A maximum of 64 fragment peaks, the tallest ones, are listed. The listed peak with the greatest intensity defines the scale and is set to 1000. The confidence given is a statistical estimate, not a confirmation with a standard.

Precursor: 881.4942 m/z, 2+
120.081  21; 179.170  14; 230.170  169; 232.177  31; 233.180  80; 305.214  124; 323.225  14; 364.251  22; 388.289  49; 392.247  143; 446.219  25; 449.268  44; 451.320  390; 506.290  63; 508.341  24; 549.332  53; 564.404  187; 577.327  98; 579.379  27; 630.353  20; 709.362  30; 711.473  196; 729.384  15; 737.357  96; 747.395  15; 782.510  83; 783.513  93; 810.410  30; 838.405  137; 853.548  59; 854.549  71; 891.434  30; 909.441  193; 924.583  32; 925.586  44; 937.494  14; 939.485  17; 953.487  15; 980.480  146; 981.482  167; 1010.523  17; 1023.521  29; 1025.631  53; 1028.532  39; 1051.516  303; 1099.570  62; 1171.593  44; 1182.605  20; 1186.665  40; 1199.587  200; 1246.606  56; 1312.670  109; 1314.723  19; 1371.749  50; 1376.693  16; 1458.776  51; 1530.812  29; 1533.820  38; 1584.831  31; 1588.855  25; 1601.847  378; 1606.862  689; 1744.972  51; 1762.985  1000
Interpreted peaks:
| m/z | ion |
|---|---|
| 451.320 | y1 +K[TMTpro] |
| 564.404 | y2 +L |
| 711.473 | y3 +F |
| 782.510 | y4 +A |
| 853.548 | y5 +A |
| 924.583 | y6 +A |
| 1025.631 | y7 +T |
| 392.247 | b1 +[TMTpro]-S |
| 449.268 | b2 +G |
| 506.290 | b3 +G |
| 577.327 | b4 +A |
| 737.357 | b5 +C[Carbamidomethyl] |
| 838.405 | b6 +T |
| 909.441 | b7 +A |
| 980.480 | b8 +A |
| 1051.516 | b9 +A |
| 891.434 | b7-H2O |
| 364.251 | a1 |
| 549.332 | a4 |
| 709.362 | a5 |
| 810.410 | a6 |
| 1023.521 | a9 |
| 120.081 | imm. F |
| 305.214 | tag ion |
| 981.482 | b8 iso1 |
Shortlist:
  [TMTpro]-SGGAC[Carbamidomethyl]TAAAFLK[TMTpro] | 99%
Mods: a TMTpro tag on the N-terminus, carbamidomethylation on C5 and a TMTpro tag on K12 | Bond coverage: 11 of 11 | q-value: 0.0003 | Protein: Cytosol aminopeptidase-like (LOC103054789, A0A9F2WKQ0) | Residues: 27-38 | Species: Python bivittatus | Residues the ladder does not order: none

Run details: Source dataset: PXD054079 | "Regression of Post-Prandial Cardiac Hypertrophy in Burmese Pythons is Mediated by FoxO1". Species of origin: Python bivittatus. The enzyme used for digestion was trypsin. Source instrument: Q Exactive HF-X. Peaks come from MaxQuant's processed lists, in which most multiply charged fragments are given as 1+.